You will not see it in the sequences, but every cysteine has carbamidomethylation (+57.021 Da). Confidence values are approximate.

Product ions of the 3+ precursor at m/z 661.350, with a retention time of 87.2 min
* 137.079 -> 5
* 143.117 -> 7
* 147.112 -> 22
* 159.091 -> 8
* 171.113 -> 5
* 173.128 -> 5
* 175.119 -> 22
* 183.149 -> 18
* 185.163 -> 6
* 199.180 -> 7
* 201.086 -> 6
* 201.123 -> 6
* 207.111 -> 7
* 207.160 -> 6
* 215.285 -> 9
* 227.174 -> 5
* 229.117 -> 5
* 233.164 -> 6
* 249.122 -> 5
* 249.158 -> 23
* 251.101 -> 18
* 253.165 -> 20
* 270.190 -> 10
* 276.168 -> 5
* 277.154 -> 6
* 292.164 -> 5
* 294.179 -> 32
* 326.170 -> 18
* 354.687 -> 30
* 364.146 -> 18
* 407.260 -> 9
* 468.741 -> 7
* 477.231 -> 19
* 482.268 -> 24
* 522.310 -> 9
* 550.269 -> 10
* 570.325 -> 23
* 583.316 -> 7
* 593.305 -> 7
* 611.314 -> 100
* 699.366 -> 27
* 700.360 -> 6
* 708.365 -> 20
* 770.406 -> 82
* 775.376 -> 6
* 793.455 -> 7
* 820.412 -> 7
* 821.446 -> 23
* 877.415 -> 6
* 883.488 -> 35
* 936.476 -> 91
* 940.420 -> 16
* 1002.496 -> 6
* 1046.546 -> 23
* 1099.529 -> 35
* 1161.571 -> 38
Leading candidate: LRPDEPIDYLAEYLFK 0.99
Modifications: none
Molecular formula: C94H140N20O27
Share of listed intensity explained: 80%
Backbone bonds with an ion: 13 of 15
Source protein: Adenylate kinase 7 (A0A7M7R521)
Protein's organism: Nasonia vitripennis
Order not shown by the fragments: L1-R2, P3-D4
Peak assignments: y1 (147.112), b3-H2O++ (175.119), internal-AE (201.086), internal-ID-CO (201.123), internal-ID (229.117), b2-NH3 (253.165), b2 (270.190), y2-H2O (276.168), y2-NH3 (277.154), y2 (294.179), internal-PID (326.170), b6++ (354.687), internal-AEY (364.146), y3 (407.260), b8++ (468.741), internal-YLAE (477.231), b4 (482.268), b9++ (550.269), y4 (570.325), a5 (583.316), b5-H2O (593.305), b5 (611.314), y5 (699.366), b6 (708.365), y6 (770.406), a7 (793.455), b7 (821.446), y7 (883.488), b8 (936.476), y8 (1046.546), b9 (1099.529), y9 (1161.571)

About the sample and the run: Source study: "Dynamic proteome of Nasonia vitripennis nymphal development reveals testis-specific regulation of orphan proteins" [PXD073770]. Sample from Nasonia vitripennis. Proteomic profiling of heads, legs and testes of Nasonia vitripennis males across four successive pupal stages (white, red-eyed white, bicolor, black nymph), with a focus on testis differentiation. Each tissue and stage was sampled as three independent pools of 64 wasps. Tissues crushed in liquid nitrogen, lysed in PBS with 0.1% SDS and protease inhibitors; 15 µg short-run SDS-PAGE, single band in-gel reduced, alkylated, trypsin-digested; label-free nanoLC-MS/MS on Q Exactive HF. The peptides result from digestion with trypsin. The mass spectrometer used for acquisition was Q Exactive HF.